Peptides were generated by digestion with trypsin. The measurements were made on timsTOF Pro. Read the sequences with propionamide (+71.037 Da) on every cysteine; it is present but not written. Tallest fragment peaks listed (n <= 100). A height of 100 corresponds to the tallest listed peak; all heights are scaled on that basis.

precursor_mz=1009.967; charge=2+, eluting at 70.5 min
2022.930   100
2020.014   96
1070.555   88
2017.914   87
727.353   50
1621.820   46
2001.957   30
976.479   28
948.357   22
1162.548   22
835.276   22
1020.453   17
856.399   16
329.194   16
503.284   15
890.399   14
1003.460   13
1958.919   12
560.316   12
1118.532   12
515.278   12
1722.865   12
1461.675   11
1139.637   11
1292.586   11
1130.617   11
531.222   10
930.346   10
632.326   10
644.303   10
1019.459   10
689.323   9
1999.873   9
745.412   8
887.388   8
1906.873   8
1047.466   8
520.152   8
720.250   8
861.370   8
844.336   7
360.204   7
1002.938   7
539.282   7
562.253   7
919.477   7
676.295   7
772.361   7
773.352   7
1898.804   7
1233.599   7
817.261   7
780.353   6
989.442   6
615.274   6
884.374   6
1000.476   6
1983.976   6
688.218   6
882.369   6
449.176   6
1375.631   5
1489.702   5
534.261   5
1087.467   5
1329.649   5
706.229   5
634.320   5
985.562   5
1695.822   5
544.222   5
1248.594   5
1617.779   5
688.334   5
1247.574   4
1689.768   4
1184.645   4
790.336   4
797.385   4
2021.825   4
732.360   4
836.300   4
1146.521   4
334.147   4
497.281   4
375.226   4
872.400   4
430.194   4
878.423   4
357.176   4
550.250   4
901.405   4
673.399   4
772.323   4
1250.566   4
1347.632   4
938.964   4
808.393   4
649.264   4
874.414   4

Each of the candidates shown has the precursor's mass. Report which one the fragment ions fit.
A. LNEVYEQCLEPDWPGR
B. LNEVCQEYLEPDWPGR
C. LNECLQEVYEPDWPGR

LNECLQEVYEPDWPGR, listed as C. Matched b and y ions by option: 6 for A, 7 for B and 15 for C.

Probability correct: 0.99
Identified fragments:
329.194  y3
357.176  b3
515.278  y4
531.222  b4
615.274  y10-H2O++
644.303  b5
727.353  y6
772.361  b6
856.399  y7
884.374  b7-NH3
887.388  y14-H2O++
901.405  b7
1000.476  b8
1019.459  y8
1118.532  y9
1146.521  b9-NH3
1247.574  y10
1292.586  b10
1375.631  y11
Likely also present: DSSDDWEIPDGQITVGQR (2+), giving b5 520.152, y5 560.316, y6 673.399, b6 706.229, b7 835.276, b8 948.357, y10 1070.555